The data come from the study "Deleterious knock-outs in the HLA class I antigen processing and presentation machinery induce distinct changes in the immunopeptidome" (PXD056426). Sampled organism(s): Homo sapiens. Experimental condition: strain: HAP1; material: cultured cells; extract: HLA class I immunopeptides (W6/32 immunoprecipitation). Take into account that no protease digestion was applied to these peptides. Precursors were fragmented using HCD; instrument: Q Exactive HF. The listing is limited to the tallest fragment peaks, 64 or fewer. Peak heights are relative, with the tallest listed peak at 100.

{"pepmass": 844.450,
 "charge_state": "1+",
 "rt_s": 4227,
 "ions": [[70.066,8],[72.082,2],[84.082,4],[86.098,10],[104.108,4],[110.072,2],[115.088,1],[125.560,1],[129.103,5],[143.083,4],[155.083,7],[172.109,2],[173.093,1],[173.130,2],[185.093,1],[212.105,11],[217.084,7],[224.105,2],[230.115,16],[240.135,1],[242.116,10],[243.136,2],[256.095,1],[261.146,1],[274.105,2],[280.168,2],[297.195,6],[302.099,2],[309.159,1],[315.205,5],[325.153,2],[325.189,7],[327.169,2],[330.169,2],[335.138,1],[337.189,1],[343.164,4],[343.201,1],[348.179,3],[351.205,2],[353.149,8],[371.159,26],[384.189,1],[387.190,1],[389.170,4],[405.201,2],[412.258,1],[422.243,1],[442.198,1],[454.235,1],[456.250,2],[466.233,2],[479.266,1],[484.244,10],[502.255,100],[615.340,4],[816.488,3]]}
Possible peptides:
* AASLPGSEL, 99%
Elemental formula: C36H61N9O14
Intensity explained: 74%
From protein: Protein transport protein Sec16A (SEC16A, O15027)
Observed mass: 843.443 Da
Stretches of unproven order: E8-L9
Peak labels:
502.255 y5
371.159 int(PGSE)
230.115 b3
484.244 y5-18
242.116 int(PGS)
86.098 L/I immonium
70.066 P immonium
217.084 int(SE)
325.189 b4-18
155.083 int(PG)
315.205 a4
615.340 y6
143.083 b2
348.179 y3
405.201 y4
224.105 int(PGS-18)
243.136 y2-18
330.169 y3-18
274.105 int(GSE)
115.088 a2
387.190 y4-18
343.201 b4
256.095 int(GSE-18)
479.266 b6-18
422.243 b5-18
261.146 y2